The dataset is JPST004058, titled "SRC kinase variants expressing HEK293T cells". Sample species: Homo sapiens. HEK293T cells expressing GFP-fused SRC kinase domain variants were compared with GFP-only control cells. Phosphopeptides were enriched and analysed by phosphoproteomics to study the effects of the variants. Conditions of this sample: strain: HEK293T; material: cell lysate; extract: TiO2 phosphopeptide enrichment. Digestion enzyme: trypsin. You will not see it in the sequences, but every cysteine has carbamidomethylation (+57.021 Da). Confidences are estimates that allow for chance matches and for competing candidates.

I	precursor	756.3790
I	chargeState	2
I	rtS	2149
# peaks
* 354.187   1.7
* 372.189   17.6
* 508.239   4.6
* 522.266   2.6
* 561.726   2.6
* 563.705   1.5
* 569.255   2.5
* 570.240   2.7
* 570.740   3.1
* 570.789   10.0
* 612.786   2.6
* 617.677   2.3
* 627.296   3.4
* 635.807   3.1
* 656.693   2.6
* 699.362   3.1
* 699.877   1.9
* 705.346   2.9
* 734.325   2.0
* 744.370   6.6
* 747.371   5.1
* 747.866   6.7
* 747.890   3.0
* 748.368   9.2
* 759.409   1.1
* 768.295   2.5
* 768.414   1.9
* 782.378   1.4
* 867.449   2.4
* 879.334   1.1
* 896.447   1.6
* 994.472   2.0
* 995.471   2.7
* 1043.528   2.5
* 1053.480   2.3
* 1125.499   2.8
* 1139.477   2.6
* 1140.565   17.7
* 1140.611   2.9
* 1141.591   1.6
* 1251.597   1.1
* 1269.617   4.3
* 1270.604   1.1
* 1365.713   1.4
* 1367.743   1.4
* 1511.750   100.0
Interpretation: NKEPGEIQY[+79.9663]LIK
Match probability: 0.99
Modifications: phosphorylation on Y9
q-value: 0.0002
Order not fixed by the main ion series: G5-I7, L10-K12
Assigned peaks:
ion	m/z
y5	744.370
y8	1043.528
y8²⁺	522.266
y9	1140.565
y9²⁺	570.789
y10	1269.617
y11²⁺	699.362
b3	372.189
b8	896.447
b9	1139.477
b9²⁺	570.240
y10-H2O	1251.597
b9-NH3²⁺	561.726
p-H2O²⁺	747.371
p-NH3²⁺	747.866
p	1511.750
PGEIQY[+79.9663] internal	768.295
b9²⁺ isotope	570.740
p-NH3²⁺ isotope	748.368